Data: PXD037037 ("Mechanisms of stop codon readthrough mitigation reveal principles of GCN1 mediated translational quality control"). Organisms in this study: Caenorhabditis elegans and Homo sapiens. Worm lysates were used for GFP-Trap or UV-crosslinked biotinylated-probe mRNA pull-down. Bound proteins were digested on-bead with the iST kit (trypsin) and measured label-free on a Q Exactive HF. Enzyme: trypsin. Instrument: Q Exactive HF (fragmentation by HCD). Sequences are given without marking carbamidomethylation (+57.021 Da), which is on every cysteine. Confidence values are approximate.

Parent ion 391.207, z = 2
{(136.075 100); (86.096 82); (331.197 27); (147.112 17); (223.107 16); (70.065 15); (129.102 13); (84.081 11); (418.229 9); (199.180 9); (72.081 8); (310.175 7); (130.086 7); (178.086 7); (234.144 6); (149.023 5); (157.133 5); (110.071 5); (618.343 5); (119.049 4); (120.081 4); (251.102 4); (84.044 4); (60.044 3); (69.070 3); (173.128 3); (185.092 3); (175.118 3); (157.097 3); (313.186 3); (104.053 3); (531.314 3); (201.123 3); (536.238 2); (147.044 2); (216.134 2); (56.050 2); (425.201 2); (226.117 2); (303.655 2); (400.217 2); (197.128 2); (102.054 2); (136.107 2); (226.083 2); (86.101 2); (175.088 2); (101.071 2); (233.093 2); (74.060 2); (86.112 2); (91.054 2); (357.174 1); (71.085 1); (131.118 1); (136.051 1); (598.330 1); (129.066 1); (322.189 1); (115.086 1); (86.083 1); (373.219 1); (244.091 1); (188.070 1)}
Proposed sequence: YSLSPSK
Match confidence: 0.99
Modified residues: none
Elemental formula: C35H56N8O12
Intensity explained: 75%
Cleavages seen: 6 of 6
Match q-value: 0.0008
Neutral mass: 780.399 Da
Residues the ladder does not order: none
Peak labels:
  60.044 imm. S
  70.065 imm. P
  84.081 imm. K-NH3
  86.096 imm. L/I
  129.102 y1-H2O
  130.086 y1-NH3
  136.075 imm. Y
  147.112 y1
  157.097 int SP-CO
  173.128 int SL-CO
  185.092 int SP
  201.123 int SL
  216.134 y2-H2O
  223.107 a2
  233.093 b2-H2O
  234.144 y2
  251.102 b2
  313.186 y3-H2O
  331.197 y3
  400.217 y4-H2O
  418.229 y4
  531.314 y5
  618.343 y6